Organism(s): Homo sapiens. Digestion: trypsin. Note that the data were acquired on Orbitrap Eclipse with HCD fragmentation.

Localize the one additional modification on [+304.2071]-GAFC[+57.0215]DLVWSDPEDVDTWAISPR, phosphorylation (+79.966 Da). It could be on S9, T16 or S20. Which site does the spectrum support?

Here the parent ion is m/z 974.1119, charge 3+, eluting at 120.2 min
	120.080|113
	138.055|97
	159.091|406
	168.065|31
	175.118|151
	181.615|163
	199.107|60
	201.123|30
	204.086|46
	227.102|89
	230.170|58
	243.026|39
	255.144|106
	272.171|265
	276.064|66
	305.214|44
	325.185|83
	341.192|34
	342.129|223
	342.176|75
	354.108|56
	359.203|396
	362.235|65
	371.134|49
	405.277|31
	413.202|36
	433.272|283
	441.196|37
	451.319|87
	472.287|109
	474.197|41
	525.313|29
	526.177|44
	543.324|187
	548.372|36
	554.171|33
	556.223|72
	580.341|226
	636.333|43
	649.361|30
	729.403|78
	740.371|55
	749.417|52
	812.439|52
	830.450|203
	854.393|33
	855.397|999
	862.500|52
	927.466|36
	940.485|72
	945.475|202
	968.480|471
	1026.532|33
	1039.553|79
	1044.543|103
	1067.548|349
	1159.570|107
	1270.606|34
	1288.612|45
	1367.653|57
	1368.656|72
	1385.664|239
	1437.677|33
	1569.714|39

The evidence from y7 at 830.450, y8 at 945.475 and y12 at 1385.664 fits S9 and not T16. When tested against y3 at 359.203, y7 at 830.450 and y12 at 1385.664, the placement at S9 holds and the placement at S20 does not. So it is S9: [+304.2071]-GAFC[+57.0215]DLVWS[+79.9663]DPEDVDTWAISPR.

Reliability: very high, 99%
Assignments:
- y1, 175.118
- y2, 272.171
- y3, 359.203
- y4, 472.287
- y5, 543.324
- y6, 729.403
- y7, 830.450
- y8, 945.475
- y9, 1044.543
- y10, 1159.570
- y11, 1288.612
- y12, 1385.664
- b1, 362.235
- b2, 433.272
- b3, 580.341
- b4, 740.371
- b5, 855.397
- b6, 968.480
- b7, 1067.548
- y2-NH3, 255.144
- y3-H2O, 341.192
- y3-NH3, 342.176
- y5-H2O, 525.313
- y7-H2O, 812.439
- y8-H2O, 927.466
- y9-H2O, 1026.532
- y11-H2O, 1270.606
- y12-H2O, 1367.653
- y14-H3PO4, 1569.714
- b10-H3PO4, 1437.677
- a2, 405.277
- a6, 940.485
- a7, 1039.553
- internal PE-CO, 199.107
- internal IS, 201.123
- internal PE, 227.102
- internal C[+57.0215]D, 276.064
- internal DPE, 342.129
- internal PEDV, 441.196
- internal DTWA, 474.197
- internal PEDVD, 556.223
- F immonium, 120.080
- W immonium, 159.091
- cleaved tag, 305.214
- y12-H2O M+1, 1368.656